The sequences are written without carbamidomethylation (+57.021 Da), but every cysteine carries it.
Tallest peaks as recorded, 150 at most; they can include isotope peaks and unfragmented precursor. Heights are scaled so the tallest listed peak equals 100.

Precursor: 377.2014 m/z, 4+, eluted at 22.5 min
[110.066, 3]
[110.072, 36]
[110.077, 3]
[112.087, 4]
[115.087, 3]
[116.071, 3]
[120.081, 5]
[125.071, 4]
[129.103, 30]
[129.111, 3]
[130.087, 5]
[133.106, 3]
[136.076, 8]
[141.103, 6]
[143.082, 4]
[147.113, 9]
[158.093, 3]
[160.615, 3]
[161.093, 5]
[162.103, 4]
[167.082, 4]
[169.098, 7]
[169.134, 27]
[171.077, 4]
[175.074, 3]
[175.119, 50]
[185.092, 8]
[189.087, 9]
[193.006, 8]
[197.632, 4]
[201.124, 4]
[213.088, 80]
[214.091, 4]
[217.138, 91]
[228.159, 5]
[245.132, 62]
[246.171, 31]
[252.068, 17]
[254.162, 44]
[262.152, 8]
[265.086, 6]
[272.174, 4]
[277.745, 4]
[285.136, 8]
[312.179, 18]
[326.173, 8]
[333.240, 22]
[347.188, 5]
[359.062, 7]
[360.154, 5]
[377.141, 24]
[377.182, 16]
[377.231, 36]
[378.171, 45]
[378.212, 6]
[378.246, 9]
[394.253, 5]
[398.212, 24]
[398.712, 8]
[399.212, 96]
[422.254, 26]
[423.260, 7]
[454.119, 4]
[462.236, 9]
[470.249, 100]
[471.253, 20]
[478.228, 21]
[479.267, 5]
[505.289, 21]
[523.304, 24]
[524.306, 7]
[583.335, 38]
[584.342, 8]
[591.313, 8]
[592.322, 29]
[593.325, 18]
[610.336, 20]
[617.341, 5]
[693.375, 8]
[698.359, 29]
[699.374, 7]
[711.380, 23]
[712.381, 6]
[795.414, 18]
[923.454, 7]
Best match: PRPATSTPDLASHR (0.99)
Mods: none
Theoretical neutral mass: 1504.7746 Da
Mass error: +1.2 ppm
Bond coverage: 11 of 13
Organism: Homo sapiens
Precursor neutral mass: 1504.776 Da
Order not shown by the fragments: P1-R2, P3-A4
Peak annotations:
imm. H: 110.072
imm. R-NH3: 112.087
internal-PA-CO: 141.103
y(1)-NH3: 158.093
internal-TS-CO: 161.093
internal-PA: 169.098
internal-TS-H2O: 171.077
y(1): 175.119
internal-PD-CO: 185.092
internal-TS: 189.087
internal-PD: 213.088
internal-PD isotope: 214.091
b(2): 254.162
b(5) 2+: 262.152
y(2): 312.179
internal-PDL: 326.173
b(7)-H2O 2+: 347.188
y(7) 2+: 398.212
y(7) 2+ isotope: 398.712
y(3): 399.212
b(4): 422.254
b(4) isotope: 423.260
b(9) 2+: 462.236
y(4): 470.249
y(4) isotope: 471.253
b(5)-H2O: 505.289
b(5): 523.304
b(5) isotope: 524.306
y(5): 583.335
y(5) isotope: 584.342
b(6)-H2O: 592.322
b(6)-H2O isotope: 593.325
b(6): 610.336
b(7)-H2O: 693.375
y(6): 698.359
b(7): 711.380
b(7) isotope: 712.381
y(7): 795.414
b(9): 923.454

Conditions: The sample comes from Homo sapiens. Digestion of the proteins employed trypsin. Fragmented using HCD.